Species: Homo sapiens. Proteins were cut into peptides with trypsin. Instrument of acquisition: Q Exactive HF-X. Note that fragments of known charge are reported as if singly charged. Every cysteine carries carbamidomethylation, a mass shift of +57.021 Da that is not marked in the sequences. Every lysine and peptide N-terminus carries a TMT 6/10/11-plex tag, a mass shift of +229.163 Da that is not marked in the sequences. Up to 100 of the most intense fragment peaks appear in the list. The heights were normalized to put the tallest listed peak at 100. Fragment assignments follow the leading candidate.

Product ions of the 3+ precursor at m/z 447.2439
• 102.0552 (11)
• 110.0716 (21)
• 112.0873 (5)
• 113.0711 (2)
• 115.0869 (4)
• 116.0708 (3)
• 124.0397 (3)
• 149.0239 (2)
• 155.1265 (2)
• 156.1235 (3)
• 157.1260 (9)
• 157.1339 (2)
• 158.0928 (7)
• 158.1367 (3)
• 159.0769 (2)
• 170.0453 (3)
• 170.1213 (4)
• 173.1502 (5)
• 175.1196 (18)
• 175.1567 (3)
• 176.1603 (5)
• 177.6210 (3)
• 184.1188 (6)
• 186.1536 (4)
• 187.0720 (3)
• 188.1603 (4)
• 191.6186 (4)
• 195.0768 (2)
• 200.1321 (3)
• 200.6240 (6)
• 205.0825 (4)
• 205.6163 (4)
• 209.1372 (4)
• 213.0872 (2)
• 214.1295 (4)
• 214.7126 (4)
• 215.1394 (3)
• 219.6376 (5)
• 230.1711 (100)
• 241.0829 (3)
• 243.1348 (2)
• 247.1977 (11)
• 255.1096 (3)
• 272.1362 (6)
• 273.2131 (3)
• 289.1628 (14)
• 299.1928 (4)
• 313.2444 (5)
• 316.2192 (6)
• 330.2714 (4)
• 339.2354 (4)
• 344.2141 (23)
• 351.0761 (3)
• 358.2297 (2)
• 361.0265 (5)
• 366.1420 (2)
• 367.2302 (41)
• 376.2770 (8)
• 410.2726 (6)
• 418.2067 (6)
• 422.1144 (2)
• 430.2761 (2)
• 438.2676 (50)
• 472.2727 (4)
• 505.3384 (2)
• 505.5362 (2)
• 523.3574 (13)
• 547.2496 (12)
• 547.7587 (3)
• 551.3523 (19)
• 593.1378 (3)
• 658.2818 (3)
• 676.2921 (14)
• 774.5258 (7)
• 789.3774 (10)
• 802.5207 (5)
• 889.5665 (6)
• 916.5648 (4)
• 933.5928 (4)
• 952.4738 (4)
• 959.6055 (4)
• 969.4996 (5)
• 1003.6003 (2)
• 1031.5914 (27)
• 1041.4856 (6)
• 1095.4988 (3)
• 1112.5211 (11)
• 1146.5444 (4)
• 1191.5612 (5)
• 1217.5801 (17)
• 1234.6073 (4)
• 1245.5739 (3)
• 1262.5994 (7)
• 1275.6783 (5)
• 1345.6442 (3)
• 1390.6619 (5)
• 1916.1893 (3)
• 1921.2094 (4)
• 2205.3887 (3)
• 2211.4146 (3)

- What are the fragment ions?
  {"tag ion": 230.1711, "b2+": 438.2676, "b1+": 367.2302, "immonium H": 110.0716, "b3+": 551.3523, "y1+": 175.1196, "y5+": 676.2921, "y2+": 289.1628, "a3+": 523.3574, "y4+": 547.2496, "immonium E": 102.0552, "y6+": 789.3774, "y1-NH3+": 158.0928, "b1++": 184.1188, "y3+": 418.2067, "a2+": 410.2726, "y2-NH3+": 272.1362, "b2++": 219.6376, "immonium R-NH3": 112.0873, "a1+": 339.2354, "y5-H2O+": 658.2818}

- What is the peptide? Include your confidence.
  HALLEEENR
Est. probability: 99%

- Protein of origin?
  Plexin-B2 (PLXNB2, O15031), residues 1579 to 1587.

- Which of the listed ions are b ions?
  b1, b2 and b3.

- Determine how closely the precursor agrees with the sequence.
  That is an error of +0.3 ppm, since the calculated m/z is 447.2438.

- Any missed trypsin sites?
  None.